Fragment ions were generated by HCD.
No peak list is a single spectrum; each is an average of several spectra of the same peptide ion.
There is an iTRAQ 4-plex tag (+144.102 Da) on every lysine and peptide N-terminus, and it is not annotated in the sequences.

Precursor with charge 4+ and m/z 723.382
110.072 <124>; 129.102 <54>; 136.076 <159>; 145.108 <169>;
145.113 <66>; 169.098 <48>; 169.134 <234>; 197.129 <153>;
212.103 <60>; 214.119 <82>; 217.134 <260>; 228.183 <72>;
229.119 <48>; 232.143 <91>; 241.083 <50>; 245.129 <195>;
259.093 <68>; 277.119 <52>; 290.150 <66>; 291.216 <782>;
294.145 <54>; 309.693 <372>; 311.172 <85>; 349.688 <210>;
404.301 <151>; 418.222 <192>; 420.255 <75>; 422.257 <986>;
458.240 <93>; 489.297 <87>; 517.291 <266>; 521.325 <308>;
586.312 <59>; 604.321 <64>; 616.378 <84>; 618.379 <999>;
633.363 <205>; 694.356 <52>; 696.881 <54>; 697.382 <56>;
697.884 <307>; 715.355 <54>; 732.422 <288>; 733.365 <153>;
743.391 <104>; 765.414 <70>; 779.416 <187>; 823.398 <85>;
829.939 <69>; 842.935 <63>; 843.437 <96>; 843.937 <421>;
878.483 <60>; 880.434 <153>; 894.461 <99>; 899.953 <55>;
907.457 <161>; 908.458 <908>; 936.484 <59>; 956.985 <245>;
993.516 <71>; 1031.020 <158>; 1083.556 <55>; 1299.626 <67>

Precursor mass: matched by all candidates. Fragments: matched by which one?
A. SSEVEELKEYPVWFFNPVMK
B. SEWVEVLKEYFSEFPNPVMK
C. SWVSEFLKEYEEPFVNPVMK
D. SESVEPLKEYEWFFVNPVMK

Chosen: C (SWVSEFLKEYEEPFVNPVMK). Compare the matched b and y ions: 7 for A, 7 for B, 19 for C and 8 for D.

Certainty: near certain
Peak labels:
mz,ion
291.216,y1
422.257,y2
521.325,y3
618.379,y4
309.693,y4++
732.422,y5
232.143,b1
418.222,b2
517.291,b3
604.321,b4
733.365,b5
880.434,b6
993.516,b7
633.363,b8++
697.884,b9++
779.416,b10++
843.937,b11++
908.458,b12++
956.985,b13++
586.312,b4-H2O
715.355,b5-H2O
899.953,b12-NH3++
489.297,a3
169.134,PV-CO internal
197.129,PV internal
212.103,NP internal
214.119,VN internal
217.134,PF-CO internal
241.083,EE-H2O internal
245.129,PF internal
259.093,EE internal
277.119,EF internal
311.172,VNP internal
458.240,PFVN internal
694.356,KEYE internal
136.076,immonium Y
145.108,intact tag